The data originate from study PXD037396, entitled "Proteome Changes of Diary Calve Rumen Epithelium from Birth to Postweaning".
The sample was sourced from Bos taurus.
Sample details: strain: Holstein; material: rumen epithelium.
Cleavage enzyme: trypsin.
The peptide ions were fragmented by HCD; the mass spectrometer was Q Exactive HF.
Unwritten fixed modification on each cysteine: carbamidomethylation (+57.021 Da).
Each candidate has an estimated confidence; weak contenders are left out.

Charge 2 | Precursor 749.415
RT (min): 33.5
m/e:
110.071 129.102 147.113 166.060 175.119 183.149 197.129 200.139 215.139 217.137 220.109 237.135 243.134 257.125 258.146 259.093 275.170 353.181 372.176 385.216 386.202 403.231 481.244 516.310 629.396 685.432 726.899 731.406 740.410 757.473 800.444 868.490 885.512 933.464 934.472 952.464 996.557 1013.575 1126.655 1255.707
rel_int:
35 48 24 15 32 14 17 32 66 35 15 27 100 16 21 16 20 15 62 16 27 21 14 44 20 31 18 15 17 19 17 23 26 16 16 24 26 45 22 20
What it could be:
1. LEEIQQQILQQK	very high
Modified residues: none; Formula: C65H112N18O22; Bonds covered: 9 of 11; Protein: Nesprin-2 (SYNE2, F1MF78); Position in protein: 1789-1800; Organism: Bos taurus; Observed mass: 1496.815 Da
What each peak is: [(147.113, "y1"), (275.170, "y2"), (403.231, "y3"), (516.310, "y4"), (629.396, "y5"), (885.512, "y7"), (1013.575, "y8"), (1126.655, "y9"), (1255.707, "y10"), (243.134, "b2"), (372.176, "b3"), (129.102, "y1-H2O"), (258.146, "y2-NH3"), (385.216, "y3-H2O"), (386.202, "y3-NH3"), (868.490, "y7-NH3"), (996.557, "y8-NH3"), (215.139, "a2"), (740.410, "p-H2O^2"), (257.125, "internal-QQ"), (259.093, "internal-EE")]